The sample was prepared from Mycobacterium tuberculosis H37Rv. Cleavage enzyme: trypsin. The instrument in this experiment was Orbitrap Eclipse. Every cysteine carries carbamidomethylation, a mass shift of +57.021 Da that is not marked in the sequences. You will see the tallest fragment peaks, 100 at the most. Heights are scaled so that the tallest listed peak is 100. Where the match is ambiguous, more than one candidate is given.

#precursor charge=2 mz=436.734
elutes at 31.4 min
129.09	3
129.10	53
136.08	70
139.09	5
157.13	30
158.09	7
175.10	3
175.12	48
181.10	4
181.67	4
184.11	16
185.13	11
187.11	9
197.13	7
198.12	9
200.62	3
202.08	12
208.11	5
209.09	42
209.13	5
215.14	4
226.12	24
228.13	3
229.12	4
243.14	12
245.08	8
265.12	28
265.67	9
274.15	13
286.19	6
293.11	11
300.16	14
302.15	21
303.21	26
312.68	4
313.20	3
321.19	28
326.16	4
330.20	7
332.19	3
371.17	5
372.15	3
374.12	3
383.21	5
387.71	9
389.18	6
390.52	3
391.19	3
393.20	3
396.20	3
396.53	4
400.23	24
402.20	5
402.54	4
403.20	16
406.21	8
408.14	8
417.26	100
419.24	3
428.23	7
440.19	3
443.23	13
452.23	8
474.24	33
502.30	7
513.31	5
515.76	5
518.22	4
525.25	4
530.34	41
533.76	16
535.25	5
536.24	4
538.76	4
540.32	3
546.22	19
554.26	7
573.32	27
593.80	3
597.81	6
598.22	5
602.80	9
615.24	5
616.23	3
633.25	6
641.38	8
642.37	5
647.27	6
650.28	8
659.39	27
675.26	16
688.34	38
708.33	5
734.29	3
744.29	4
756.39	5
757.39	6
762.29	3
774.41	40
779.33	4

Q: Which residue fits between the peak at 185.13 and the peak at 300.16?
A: The two peaks differ by 115.03; this matches aspartate (D), residue mass 115.03.

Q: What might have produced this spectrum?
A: ALDVAGNGR
How sure: 0.98

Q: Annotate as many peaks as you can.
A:
175.12,y1
403.20,y4
474.24,y5
573.32,y6
688.34,y7
185.13,b2
300.16,b3
158.09,y1-NH3
157.13,a2
Probably mixed in: NKYEDEINKR (3+, m/z 436.89): b2 243.14, y2 303.21, b3 406.21, y3 417.26, y4 530.34, b4 535.25, b5 650.28, y5 659.39, y6 774.41